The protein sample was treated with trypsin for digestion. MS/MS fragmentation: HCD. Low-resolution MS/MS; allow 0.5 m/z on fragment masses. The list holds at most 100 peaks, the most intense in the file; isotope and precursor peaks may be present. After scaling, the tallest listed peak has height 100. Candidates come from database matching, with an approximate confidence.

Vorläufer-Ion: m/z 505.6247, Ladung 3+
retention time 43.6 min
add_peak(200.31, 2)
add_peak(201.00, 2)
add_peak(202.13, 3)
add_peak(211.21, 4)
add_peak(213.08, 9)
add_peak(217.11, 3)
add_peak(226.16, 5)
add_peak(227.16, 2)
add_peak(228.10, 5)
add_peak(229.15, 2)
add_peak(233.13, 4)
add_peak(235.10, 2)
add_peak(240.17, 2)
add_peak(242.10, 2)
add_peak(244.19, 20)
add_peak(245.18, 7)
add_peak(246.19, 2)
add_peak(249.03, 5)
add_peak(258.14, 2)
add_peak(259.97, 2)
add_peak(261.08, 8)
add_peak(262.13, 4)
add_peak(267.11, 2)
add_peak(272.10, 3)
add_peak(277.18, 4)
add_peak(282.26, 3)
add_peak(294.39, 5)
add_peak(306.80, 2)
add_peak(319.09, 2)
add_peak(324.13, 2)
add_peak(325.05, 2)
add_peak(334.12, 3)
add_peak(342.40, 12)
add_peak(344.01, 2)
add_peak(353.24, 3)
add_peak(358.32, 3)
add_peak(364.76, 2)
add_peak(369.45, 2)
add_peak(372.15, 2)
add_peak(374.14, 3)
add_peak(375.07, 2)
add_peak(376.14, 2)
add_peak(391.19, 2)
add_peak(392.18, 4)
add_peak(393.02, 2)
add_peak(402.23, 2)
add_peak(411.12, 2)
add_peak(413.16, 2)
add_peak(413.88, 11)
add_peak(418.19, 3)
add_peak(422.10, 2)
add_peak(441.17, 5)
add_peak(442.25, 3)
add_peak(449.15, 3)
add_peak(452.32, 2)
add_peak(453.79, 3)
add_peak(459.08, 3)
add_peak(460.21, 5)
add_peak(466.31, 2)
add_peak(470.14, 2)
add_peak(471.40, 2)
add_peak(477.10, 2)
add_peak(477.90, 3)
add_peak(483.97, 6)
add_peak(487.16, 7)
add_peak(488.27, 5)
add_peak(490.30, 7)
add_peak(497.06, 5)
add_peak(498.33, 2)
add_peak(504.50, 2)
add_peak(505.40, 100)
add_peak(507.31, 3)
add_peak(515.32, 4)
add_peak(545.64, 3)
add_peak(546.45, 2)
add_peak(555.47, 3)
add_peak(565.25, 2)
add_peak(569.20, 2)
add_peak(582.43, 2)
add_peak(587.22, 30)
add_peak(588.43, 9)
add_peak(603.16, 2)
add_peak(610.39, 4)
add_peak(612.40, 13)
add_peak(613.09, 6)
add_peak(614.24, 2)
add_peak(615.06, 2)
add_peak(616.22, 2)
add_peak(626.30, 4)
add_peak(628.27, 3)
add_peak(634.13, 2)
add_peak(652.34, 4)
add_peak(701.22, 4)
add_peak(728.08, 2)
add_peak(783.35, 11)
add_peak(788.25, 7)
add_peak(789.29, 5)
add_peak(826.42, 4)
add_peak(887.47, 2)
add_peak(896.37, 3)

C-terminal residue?
The residue is lysine (K).

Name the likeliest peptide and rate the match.
- VILGSSAVSNPPFVK: 99%

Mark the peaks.
587.22 y(5), 213.08 b(2), 490.30 y(4), 788.25 y(7), 228.10 y(2)-H2O, 701.22 y(6), 628.27 b(7), 887.47 y(8), 470.14 b(5)